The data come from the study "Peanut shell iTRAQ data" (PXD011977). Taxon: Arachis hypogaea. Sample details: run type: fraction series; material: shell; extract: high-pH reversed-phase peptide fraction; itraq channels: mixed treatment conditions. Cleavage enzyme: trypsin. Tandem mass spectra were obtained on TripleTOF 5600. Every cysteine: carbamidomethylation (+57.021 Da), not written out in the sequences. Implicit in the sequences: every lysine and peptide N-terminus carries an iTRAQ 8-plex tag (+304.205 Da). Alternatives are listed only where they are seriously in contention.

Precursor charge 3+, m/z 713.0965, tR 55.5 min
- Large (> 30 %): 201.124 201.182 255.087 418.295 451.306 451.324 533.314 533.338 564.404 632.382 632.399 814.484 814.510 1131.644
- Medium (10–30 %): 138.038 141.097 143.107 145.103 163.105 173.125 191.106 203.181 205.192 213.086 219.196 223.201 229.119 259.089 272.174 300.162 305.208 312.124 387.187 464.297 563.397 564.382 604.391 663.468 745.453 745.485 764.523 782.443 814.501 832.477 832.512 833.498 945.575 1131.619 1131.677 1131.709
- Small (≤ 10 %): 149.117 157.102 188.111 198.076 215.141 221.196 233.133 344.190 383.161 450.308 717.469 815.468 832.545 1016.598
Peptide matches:
#1 LDVISIADLETVIK - secure
Monoisotopic mass: 2136.2867 Da
Precursor neutral mass: 2136.268 Da
Fragment matches: b2 (533.31), y2 (564.40), y1 (451.32), b3 (632.40), b8 (1131.64), b1 (418.30), b4 (745.49), b5-H2O (814.50), y4 (764.52), y3 (663.47), b5 (832.51), internal SIAD (387.19), b6 (945.58), a3 (604.39)